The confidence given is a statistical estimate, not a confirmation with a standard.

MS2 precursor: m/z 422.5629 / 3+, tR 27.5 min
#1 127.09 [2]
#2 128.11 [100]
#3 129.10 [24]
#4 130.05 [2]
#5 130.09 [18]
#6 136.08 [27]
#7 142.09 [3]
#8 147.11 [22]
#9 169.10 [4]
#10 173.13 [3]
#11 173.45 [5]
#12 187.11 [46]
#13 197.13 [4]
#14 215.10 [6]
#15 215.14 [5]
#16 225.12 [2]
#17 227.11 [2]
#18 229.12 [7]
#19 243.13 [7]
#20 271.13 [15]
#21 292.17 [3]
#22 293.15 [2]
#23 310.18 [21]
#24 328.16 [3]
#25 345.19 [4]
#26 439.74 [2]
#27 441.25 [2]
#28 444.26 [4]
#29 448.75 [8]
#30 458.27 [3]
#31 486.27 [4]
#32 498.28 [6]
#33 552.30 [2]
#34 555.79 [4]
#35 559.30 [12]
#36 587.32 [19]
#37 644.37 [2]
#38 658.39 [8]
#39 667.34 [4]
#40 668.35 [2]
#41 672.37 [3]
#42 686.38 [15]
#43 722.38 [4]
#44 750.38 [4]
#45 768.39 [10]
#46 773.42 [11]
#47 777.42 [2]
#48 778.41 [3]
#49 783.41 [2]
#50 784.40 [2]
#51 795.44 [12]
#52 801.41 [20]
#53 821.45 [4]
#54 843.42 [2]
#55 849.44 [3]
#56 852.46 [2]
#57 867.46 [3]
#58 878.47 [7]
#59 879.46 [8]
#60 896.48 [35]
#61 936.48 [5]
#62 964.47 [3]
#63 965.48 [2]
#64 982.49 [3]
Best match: [+42.0106]-IDVTSRLEYK - high, 90%
PTMs: acetylation on the N-terminus | Elemental formula: C56H92N14O19 | Precursor error: +0.4 ppm | Matched intensity: 68% | Cleavages seen: 7 of 9 | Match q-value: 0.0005 | Taxon: Fusobacterium nucleatum | Order taken from the database: S5-R6, L7-E8
Peaks accounted for: 147.11 -> y1, 310.18 -> y2, 552.30 -> y4, 795.44 -> y6, 896.48 -> y7, 448.75 -> y7^2, 498.28 -> y8^2, 555.79 -> y9^2, 271.13 -> b2, 129.10 -> y1-18, 130.09 -> y1-17, 292.17 -> y2-18, 293.15 -> y2-17, 777.42 -> y6-18, 778.41 -> y6-17, 878.47 -> y7-18, 879.46 -> y7-17, 439.74 -> y7-18^2, 128.11 -> a1, 243.13 -> a2, 187.11 -> internal DV-28, 215.10 -> internal DV, 345.19 -> internal TSR, 444.26 -> internal VTSR, 458.27 -> internal TSRL, 486.27 -> internal SRLE, 136.08 -> Y immonium

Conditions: Taxonomy: Fusobacterium nucleatum subsp. nucleatum ATCC 23726. Sample details: strain: ATCC 23726. Protease: trypsin. Spectra were acquired by HCD fragmentation; the instrument was Orbitrap Fusion.